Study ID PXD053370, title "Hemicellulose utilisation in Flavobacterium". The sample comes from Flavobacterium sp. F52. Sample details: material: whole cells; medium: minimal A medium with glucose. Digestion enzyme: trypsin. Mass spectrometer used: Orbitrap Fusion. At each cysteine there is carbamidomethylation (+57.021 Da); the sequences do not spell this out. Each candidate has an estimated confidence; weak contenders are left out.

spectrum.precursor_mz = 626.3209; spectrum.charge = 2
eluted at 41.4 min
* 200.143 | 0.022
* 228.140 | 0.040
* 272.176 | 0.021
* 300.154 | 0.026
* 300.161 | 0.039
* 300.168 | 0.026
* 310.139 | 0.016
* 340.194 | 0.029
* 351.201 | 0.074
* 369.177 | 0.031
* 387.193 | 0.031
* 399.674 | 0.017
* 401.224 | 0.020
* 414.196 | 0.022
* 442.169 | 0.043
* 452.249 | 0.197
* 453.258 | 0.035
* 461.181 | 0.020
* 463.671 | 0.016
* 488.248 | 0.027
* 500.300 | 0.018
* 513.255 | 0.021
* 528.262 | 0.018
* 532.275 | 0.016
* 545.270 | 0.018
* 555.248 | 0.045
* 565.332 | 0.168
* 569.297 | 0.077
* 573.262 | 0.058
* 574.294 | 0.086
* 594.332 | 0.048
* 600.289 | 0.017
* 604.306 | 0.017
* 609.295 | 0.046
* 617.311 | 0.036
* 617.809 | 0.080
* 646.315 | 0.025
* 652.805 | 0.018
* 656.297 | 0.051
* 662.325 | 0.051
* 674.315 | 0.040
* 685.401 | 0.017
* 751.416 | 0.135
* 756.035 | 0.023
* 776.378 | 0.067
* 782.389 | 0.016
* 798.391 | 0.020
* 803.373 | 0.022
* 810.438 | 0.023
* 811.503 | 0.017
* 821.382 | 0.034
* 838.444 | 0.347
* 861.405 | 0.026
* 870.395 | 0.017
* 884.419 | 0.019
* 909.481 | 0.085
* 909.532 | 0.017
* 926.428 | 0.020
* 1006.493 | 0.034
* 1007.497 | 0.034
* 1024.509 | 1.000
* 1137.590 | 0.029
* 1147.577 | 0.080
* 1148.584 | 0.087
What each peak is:
  351.201 y(3) +FGK
  452.249 y(4) +T
  565.332 y(5) +L
  751.416 y(6) +W
  838.444 y(7) +S
  909.481 y(8) +A
  1024.509 y(9) +D
  1137.590 y(10) +I
  569.297 y(10)(2+)
  414.196 b(4)
  1006.493 y(9)-H2O
  884.419 b(8)-NH3
  617.311 precursor-H2O(2+)
  617.809 precursor-NH3(2+)
  272.176 int WL-CO
  300.154 int IDA
  300.168 int WL
  488.248 int SWLT
  1007.497 y(9)-H2O 13C
Assignment: NIDASWLTFGK
How sure: confident, 99%
PTMs: none | Elemental formula: C58H86N14O17 | Calculated mass: 1250.6295 Da | Mass error: -1.8 ppm | Intensity explained: 63% | Bonds covered: 8 of 10 | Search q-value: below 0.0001 | From protein: TonB-linked outer membrane protein, SusC/RagA family (SAMN02927916_3564, A0ABY0M307) | Protein positions: 684-694 | Observed mass: 1250.627 Da | Residues the ladder does not order: F9-K11